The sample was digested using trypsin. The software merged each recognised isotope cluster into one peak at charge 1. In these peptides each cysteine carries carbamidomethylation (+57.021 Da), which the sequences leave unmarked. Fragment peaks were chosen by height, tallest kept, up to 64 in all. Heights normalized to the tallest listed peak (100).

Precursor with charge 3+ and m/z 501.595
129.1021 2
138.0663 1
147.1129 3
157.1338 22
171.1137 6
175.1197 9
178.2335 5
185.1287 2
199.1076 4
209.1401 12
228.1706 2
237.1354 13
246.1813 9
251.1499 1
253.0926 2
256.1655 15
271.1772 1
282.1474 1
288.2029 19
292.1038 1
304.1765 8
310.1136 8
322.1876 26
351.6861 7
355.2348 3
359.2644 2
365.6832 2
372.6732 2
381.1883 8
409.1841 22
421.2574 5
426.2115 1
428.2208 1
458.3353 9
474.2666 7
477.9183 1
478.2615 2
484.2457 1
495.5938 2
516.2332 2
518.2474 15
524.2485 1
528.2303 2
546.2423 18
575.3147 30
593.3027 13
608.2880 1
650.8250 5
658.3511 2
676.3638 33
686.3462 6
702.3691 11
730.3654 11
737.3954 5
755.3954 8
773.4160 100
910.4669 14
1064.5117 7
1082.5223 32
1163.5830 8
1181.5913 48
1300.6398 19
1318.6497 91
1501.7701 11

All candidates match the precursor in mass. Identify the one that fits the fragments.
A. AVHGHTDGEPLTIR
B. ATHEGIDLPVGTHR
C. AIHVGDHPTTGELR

Option C. Matched ions (b and y): 4 for A, 1 for B and 17 for C.

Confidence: very high, 99%
Peak annotations: 157.1338: a2, 171.1137: internal-PT-CO, 175.1197: y1, 185.1287: b2, 199.1076: internal-PT, 209.1401: internal-HV-CO, 237.1354: internal-HV, 251.1499: internal-IH, 253.0926: internal-DH, 271.1772: y2-NH3, 288.2029: y2, 304.1765: b3-H2O, 310.1136: internal-GDH, 322.1876: b3, 365.6832: b7²⁺, 409.1841: internal-HVGD, 421.2574: b4, 474.2666: y4, 477.9183: y13³⁺, 495.5938: precursor-H2O³⁺, 575.3147: y5, 593.3027: b6, 608.2880: b12²⁺, 650.8250: y12-H2O²⁺, 658.3511: y6-H2O, 676.3638: y6, 702.3691: a7, 730.3654: b7, 773.4160: y7, 910.4669: y8, 1064.5117: y10-H2O, 1082.5223: y10, 1163.5830: y11-H2O, 1181.5913: y11, 1300.6398: y12-H2O, 1318.6497: y12